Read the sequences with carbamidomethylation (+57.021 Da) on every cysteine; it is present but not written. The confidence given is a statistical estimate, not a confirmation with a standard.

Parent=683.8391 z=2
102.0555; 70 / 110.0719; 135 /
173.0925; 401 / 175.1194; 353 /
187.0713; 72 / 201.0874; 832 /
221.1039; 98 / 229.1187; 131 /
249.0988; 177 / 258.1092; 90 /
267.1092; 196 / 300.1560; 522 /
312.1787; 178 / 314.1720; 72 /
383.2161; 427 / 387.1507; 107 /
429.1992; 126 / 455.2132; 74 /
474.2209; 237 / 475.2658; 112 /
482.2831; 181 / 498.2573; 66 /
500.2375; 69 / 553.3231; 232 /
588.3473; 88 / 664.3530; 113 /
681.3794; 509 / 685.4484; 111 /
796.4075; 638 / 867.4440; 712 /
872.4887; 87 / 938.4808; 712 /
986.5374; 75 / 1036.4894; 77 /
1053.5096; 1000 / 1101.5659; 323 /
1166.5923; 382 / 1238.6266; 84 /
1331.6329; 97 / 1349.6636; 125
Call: AEIDAADQAVAHR (prob. 99%)
Chemical formula: C56H91N19O21
Precursor mass error: -0.0 ppm
Bond coverage: 11 of 12
Observed mass: 1365.664 Da
Annotated peaks:
* 102.0555 = immonium E
* 110.0719 = immonium H
* 173.0925 = a2
* 175.1194 = y1
* 187.0713 = internal DA
* 201.0874 = b2
* 229.1187 = internal ID
* 258.1092 = internal DAA
* 300.1560 = internal IDA
* 312.1787 = y2
* 314.1720 = b3
* 383.2161 = y3
* 429.1992 = b4
* 482.2831 = y4
* 500.2375 = b5
* 553.3231 = y5
* 664.3530 = y6-NH3
* 681.3794 = y6
* 796.4075 = y7
* 867.4440 = y8
* 938.4808 = y9
* 1036.4894 = y10-NH3
* 1053.5096 = y10
* 1166.5923 = y11

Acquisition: This one is from Streptomyces rimosus subsp. rimosus. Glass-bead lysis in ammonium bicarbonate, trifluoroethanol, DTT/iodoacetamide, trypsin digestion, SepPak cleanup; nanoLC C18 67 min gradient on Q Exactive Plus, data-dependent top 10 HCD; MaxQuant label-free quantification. Peptides were generated by digestion with trypsin. Note that fragments of known charge are reported as if singly charged.